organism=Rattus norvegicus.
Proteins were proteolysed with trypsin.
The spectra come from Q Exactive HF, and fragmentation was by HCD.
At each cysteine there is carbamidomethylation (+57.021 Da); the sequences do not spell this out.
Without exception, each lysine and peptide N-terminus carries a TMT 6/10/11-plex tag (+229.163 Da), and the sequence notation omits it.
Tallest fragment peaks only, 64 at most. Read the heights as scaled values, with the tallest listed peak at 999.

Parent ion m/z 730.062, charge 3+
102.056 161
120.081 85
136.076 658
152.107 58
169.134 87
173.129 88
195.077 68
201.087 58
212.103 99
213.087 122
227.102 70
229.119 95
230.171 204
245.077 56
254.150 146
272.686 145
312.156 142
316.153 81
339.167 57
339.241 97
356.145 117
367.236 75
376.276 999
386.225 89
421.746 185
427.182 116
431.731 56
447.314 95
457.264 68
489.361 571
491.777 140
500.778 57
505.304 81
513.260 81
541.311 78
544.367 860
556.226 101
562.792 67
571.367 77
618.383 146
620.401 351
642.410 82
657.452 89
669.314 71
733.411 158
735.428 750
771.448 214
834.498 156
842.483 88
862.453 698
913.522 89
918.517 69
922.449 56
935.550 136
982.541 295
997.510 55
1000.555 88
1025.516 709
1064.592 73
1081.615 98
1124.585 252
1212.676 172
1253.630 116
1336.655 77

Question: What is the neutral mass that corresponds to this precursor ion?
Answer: (m/z − 1.00728) × 3 = 2187.164 Da.

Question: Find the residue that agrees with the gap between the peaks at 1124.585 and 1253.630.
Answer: A gap of 129.045 fits glutamate (E), residue mass 129.043.

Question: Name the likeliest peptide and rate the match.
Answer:
1. QFIDEYVETVDMLK: near certain

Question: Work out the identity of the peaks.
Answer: 376.276 y1 | 735.428 y4 | 1025.516 b6 | 862.453 b5 | 136.076 immonium Y | 489.361 y2 | 620.401 y3 | 1124.585 b7 | 230.171 cleaved tag | 102.056 immonium E | 733.411 b4 | 834.498 y5 | 618.383 b3 | 935.550 y6 | 1253.630 b8 | 229.119 int. ID | 120.081 immonium F | 505.304 b2 | 316.153 int. TVD | 1336.655 b9-H2O | 1064.592 y7 | 918.517 y6-NH3 | 245.077 int. DE
Probable co-eluting peptide: EVLAEAASVLEPVGLPEEAELPAK/4 at m/z 730.67, with 447.314 y2 | 544.367 y3 | 571.367 b3 | 657.452 y4 | 771.448 b5 | 842.483 b6 | 913.522 b7 | 1000.555 b8 | 1212.676 y9